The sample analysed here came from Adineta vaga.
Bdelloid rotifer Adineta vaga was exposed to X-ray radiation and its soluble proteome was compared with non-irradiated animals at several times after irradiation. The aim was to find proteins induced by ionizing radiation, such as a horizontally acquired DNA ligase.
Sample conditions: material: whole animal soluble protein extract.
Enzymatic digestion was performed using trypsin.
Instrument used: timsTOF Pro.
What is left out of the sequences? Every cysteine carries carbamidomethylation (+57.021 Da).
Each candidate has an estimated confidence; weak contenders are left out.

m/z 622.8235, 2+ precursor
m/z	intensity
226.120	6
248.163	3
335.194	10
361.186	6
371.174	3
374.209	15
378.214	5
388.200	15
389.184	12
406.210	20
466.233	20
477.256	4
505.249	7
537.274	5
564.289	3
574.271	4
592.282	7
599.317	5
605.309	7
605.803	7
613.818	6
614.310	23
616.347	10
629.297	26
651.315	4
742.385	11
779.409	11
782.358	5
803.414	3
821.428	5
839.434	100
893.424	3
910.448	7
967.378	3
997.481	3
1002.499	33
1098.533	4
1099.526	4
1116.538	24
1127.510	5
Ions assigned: y2 248.163; y3 335.194; y4 466.233; y5 629.297; y6 742.385; y7 839.434; y8 1002.499; y9 1116.538; b3 406.210; b5 616.347; b6 779.409; b7 910.448; b8 997.481; b9 1098.533; y7-H2O 821.428; y9-NH3 1099.526; b2-NH3 226.120; b3-H2O 388.200; b3-NH3 389.184; b5-NH3 599.317; b7-NH3 893.424; a3 378.214; prec-H2O++ 613.818; prec-NH3++ 614.310; internal YPL 374.209; internal PLYM 505.249; internal YPLY 537.274; internal PLYMS 592.282
Best candidate: KNYPLYMSTK
Confidence in the match: confident
Alternative assignments: nothing close
PTMs: none
Formula: C57H89N13O16S
Calculated mass: 1243.6271 Da
Error: +4.3 ppm
Cleavages seen: 9 of 9
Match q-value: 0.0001